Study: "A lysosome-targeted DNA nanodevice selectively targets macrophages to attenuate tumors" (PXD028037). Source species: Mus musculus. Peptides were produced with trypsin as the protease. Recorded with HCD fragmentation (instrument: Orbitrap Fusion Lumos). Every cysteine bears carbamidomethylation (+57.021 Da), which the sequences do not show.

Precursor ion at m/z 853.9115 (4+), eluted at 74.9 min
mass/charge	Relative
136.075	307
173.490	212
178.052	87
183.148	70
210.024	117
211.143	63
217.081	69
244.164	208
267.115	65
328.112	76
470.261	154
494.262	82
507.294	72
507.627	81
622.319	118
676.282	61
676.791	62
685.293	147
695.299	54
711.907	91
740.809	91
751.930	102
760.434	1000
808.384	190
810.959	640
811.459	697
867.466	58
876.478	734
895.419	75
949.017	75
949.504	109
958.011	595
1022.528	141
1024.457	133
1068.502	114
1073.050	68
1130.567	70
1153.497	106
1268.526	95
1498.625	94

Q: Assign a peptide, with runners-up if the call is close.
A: LPPGEQGESEEDTEYMTPTSRPVGVQKPEPK (0.95)

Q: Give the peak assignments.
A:
136.075	imm(Y)
183.148	a2
211.143	b2
217.081	int ES
244.164	y2
470.261	y4
494.262	b5
507.294	y14(3+)
507.627	y14(3+) isotope
622.319	b6
711.907	y13(2+)
760.434	y14(2+)
808.384	b8
810.959	y15(2+)
811.459	y15(2+) isotope
867.466	y16-H2O(2+)
876.478	y16(2+)
895.419	b9
949.504	y17-NH3(2+)
958.011	y17(2+)
1022.528	y18(2+)
1024.457	b10
1073.050	y19(2+)
1130.567	y20(2+)
1153.497	b11
1268.526	b12
1498.625	b14

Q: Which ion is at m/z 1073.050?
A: m/z 1073.050 corresponds to y19(2+), i.e. the last 19 residues (TEYMTPTSRPVGVQKPEPK), charge 2+.

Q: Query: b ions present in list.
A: b2, b5, b6, b8, b9, b10, b11, b12 and b14.

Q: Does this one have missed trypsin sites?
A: None were missed.

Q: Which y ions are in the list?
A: y2, y4, y13, y14, y15, y16, y17, y18, y19 and y20.